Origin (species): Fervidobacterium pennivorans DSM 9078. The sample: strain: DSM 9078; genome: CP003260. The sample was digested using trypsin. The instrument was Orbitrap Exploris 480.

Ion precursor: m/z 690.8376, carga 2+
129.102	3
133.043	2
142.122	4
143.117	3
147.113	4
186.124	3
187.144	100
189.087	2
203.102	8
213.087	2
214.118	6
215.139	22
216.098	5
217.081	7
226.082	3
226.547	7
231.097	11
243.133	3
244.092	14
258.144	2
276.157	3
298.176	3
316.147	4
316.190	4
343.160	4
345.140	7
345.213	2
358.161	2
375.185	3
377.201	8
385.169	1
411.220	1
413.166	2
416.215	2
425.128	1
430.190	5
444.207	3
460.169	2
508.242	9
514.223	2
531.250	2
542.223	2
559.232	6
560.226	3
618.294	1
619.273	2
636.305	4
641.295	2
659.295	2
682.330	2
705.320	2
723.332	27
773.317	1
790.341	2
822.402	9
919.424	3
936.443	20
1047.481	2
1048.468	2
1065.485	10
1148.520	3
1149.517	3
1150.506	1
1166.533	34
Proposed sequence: TITENVSQMTEK, high, 99%
PTMs: none
Mass error: +0.3 ppm
Intensity explained: 83%
Backbone bonds with an ion: 10 of 11
Protein: Asp23/Gls24 family envelope stress response protein (Ferpe_0333, H9UAD1)
Position in protein: 73-84
Protein's organism: Fervidobacterium pennivorans
Observed mass: 1379.661 Da
Order not shown by the fragments: T1-I2
Ions assigned:
129.102  y(1)-H2O
147.113  y(1)
186.124  internal-NV-CO
187.144  a(2)
203.102  internal-TE-CO
213.087  internal-TE-H2O
214.118  internal-NV
215.139  b(2)
216.098  internal-SQ
226.082  internal-EN-H2O
231.097  internal-TE
244.092  internal-EN
258.144  y(2)-H2O
276.157  y(2)
298.176  b(3)-H2O
316.190  b(3)
343.160  internal-ENV
345.140  internal-TEN
377.201  y(3)
430.190  internal-ENVS
444.207  internal-TENV
508.242  y(4)
618.294  y(5)-H2O
619.273  y(5)-NH3
636.305  y(5)
682.330  precursor-NH3^2
705.320  y(6)-H2O
723.332  y(6)
822.402  y(7)
919.424  y(8)-NH3
936.443  y(8)
1047.481  y(9)-H2O
1048.468  y(9)-NH3
1065.485  y(9)
1148.520  y(10)-H2O
1149.517  y(10)-NH3
1166.533  y(10)